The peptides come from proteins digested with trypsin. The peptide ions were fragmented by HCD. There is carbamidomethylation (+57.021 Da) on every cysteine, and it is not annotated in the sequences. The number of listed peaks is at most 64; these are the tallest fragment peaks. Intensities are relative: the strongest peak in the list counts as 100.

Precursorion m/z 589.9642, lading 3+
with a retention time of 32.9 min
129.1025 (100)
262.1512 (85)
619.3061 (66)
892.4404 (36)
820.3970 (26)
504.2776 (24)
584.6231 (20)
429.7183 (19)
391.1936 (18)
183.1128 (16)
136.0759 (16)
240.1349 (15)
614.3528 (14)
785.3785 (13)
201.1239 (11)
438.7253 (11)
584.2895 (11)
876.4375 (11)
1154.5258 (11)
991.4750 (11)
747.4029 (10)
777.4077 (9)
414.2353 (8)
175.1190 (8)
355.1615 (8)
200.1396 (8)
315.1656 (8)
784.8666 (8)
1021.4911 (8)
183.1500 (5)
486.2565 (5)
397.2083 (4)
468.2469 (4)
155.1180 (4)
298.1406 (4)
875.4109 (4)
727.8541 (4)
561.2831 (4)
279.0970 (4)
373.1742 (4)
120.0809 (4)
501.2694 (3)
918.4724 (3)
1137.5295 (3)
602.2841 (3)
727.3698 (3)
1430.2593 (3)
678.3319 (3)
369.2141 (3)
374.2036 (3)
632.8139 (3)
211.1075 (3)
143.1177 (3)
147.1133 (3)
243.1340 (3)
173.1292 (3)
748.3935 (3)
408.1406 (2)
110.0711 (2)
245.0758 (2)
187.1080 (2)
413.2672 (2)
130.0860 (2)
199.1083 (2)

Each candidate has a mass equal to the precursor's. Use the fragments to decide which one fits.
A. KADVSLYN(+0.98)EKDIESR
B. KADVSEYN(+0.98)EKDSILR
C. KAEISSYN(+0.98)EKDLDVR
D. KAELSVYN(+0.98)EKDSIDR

Select A (KADVSLYN(+0.98)EKDIESR). Matched b and y ion counts: 23 for A, 8 for B, 4 for C and 4 for D.

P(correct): 99%
Labelled peaks: 136.0759 is Imm-Y | 173.1292 is int(SL-CO) | 175.1190 is y1 | 183.1128 is b2-NH3 | 187.1080 is int(VS) | 199.1083 is b4-NH3++ | 200.1396 is b2 | 201.1239 is int(SL) | 243.1340 is int(IE) | 245.0758 is int(N(+0.98)E) | 262.1512 is y2 | 279.0970 is int(YN(+0.98)) | 298.1406 is b3-NH3 | 315.1656 is b3 | 355.1615 is int(N(+0.98)EK-H2O) | 373.1742 is int(N(+0.98)EK) | 374.2036 is y6++ | 391.1936 is y3 | 397.2083 is b4-NH3 | 408.1406 is int(YN(+0.98)E) | 414.2353 is b4 | 429.7183 is y7-H2O++ | 438.7253 is y7++ | 486.2565 is int(EKDI) | 501.2694 is b5 | 504.2776 is y4 | 584.2895 is precursor-NH3+++ | 584.6231 is precursor-NH3+++ M+1 | 602.2841 is y5-NH3 | 614.3528 is b6 | 619.3061 is y5 | 632.8139 is b11++ | 727.3698 is y12++ | 747.4029 is y6 | 777.4077 is b7 | 784.8666 is y13++ | 820.3970 is y14++ | 875.4109 is b8-NH3 | 876.4375 is y7 | 892.4404 is b8 | 991.4750 is y8 | 1021.4911 is b9 | 1154.5258 is y9